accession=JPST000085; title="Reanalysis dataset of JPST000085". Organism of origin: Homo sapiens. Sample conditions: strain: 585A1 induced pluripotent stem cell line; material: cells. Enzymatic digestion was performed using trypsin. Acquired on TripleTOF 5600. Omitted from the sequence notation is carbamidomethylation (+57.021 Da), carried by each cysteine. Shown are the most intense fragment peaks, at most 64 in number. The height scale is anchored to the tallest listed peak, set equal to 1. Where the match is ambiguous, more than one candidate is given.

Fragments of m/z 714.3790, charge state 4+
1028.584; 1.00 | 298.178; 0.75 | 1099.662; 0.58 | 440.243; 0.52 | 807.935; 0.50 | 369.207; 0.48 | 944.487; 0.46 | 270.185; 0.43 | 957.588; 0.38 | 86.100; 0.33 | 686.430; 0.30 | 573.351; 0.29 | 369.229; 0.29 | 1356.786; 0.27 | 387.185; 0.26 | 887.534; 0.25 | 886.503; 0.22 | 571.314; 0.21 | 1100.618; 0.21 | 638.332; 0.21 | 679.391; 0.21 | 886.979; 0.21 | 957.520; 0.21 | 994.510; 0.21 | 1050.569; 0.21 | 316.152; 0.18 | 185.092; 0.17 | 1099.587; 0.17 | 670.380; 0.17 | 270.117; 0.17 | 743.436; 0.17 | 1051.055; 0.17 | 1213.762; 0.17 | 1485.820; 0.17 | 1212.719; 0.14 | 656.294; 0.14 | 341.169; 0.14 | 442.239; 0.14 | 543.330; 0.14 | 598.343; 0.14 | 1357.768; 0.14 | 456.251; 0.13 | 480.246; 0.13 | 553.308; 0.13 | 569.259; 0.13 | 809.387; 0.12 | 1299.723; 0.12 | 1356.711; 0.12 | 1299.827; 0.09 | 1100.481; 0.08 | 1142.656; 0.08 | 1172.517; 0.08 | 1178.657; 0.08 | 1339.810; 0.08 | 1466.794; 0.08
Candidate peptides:
- [Acetyl]-AAIAASEVLVDSAEEGSLAAAAELAAQKR, 99%
Modified residues: acetylation on the N-terminus
Elemental formula: C121H204N34O45
Calculated mass: 2853.4720 Da
Error: +5.2 ppm
Intensity explained: 55%
Bond coverage: 16 of 28
Taxon: Homo sapiens
Precursor neutral mass: 2853.487 Da
Ions assigned: [(86.10, "Imm-L/I"), (185.09, "b2"), (270.19, "a3"), (298.18, "b3"), (316.15, "int. SEV"), (369.21, "b4"), (440.24, "b5"), (573.35, "y5"), (598.34, "y12-NH3^2+"), (670.38, "y14-NH3^2+"), (686.43, "y6"), (807.94, "y16^2+"), (886.50, "y8"), (886.98, "y18^2+"), (944.49, "y19^2+"), (1028.58, "y10"), (1050.57, "y21^2+"), (1212.72, "y12"), (1299.72, "y13"), (1356.79, "y14"), (1485.82, "y15")]